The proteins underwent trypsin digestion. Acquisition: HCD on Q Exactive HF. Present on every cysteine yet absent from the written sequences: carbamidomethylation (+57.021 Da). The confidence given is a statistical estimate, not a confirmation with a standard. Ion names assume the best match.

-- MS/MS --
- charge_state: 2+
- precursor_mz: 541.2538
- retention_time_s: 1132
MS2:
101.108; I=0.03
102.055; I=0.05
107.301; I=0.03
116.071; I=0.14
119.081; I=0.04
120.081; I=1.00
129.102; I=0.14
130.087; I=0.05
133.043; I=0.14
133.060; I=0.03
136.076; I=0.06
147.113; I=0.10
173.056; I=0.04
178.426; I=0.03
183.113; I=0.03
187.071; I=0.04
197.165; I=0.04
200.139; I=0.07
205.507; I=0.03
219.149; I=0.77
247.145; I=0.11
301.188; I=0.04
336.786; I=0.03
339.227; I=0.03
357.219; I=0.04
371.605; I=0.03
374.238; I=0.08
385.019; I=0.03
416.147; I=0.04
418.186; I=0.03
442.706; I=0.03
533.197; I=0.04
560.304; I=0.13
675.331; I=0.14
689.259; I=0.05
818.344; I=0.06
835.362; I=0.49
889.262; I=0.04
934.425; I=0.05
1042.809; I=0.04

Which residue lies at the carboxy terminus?
That is lysine (K).

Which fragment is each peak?
101.11 -> immonium K, 102.06 -> immonium E, 120.08 -> immonium F, 129.10 -> y1-H2O, 130.09 -> y1-NH3, 133.04 -> immonium C(cam), 147.11 -> y1, 173.06 -> int DG, 187.07 -> int GE, 219.15 -> a2, 247.15 -> b2, 374.24 -> y3, 418.19 -> y7++, 560.30 -> y5, 675.33 -> y6, 818.34 -> y7-NH3, 835.36 -> y7, 934.43 -> y8

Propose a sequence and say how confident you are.
FVCDGENIK - firm

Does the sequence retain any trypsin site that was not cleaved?
Missed cleavages: none.

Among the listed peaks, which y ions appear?
y1, y3, y5, y6, y7 and y8.